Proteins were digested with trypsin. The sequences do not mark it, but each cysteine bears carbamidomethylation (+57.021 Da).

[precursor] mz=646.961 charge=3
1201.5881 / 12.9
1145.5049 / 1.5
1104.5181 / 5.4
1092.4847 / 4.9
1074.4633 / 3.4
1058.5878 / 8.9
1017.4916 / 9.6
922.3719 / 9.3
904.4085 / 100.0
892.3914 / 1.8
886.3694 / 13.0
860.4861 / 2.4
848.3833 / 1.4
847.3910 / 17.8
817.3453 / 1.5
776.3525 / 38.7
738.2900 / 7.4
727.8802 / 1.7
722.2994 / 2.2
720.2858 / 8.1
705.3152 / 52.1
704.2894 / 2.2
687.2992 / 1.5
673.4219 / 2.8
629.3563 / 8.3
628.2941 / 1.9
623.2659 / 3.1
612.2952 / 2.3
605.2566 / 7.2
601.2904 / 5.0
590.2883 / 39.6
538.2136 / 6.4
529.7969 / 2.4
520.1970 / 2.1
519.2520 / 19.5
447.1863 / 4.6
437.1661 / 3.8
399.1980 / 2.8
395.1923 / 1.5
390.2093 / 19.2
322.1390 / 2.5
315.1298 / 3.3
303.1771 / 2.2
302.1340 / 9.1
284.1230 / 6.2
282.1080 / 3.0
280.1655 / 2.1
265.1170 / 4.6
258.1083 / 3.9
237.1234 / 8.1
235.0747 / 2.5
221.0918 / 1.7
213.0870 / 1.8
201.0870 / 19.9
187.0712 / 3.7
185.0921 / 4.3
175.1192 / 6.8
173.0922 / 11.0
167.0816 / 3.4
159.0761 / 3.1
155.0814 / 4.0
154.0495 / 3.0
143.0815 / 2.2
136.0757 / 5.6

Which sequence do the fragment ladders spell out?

Precursor neutral mass is 1937.861 Da (m/z 646.961, charge state 3+).

The y ions, taken from the C-terminus, build up from water plus a proton (19.018):
y1 175.1192: +156.1014 = R
y2 303.1771: +128.0579 = Q
y3 390.2093: +87.0322 = S
y4 519.2520: +129.0427 = E
y5 590.2883: +71.0363 = A
y6 705.3152: +115.0269 = D
y7 776.3525: +71.0373 = A
y8 847.3910: +71.0385 = A
y9 904.4085: +57.0175 = G
y10 1017.4916: +113.0831 = L/I
y11 1104.5181: +87.0265 = S
y12 1201.5881: +97.0700 = P
The last y ion falls 737.28 short of MH+, which corresponds to an open gap

The b ladder begins at 1.007 (a proton) and is read from the N-terminus:
b2 201.0870: +200.0797 = perhaps A + E (order unknown)
b3 302.1340: +101.0470 = T
b? 623.2659: +321.1319 = an open gap
b? 738.2900: +115.0241 = D
b? 922.3719: +184.0819 = perhaps P + S (order unknown)
b? 1092.4847: +170.1128 = perhaps A + V, or G + L/I (order unknown)

Together the steps give {200.0797}T{321.1319}DPSLGAADAESQR, with each open stretch written as its mass. Mass does not tell L from I, so L stands for either.

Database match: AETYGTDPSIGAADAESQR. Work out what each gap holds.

AE accounts for the 200.0797 gap (calc. 200.080).
YGT accounts for the 321.1319 gap (calc. 321.132).
The peptide's calculated mass is 1937.860 Da.

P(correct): 0.99
Annotation:
y1: 175.1192
y2: 303.1771
y3: 390.2093
y4: 519.2520
y5: 590.2883
y6: 705.3152
y7: 776.3525
y8: 847.3910
y9: 904.4085
y10: 1017.4916
y11: 1104.5181
y12: 1201.5881
y12++: 601.2904
b2: 201.0870
b3: 302.1340
b6: 623.2659
b7: 738.2900
b9: 922.3719
b11: 1092.4847
y6-H2O: 687.2992
b3-H2O: 284.1230
b4-H2O: 447.1863
b6-H2O: 605.2566
b7-H2O: 720.2858
b11-H2O: 1074.4633
b12-H2O: 1145.5049
a2: 173.0922
internal AA: 143.0815
internal GT: 159.0761
internal PS-H2O: 167.0816
internal PS: 185.0921
internal AD: 187.0712
internal DP: 213.0870
internal YG: 221.0918
internal TY-CO: 237.1234
internal AAD: 258.1083
internal TY: 265.1170
internal GAAD: 315.1298
internal TYG: 322.1390
internal YGTD: 437.1661
imm(Y): 136.0757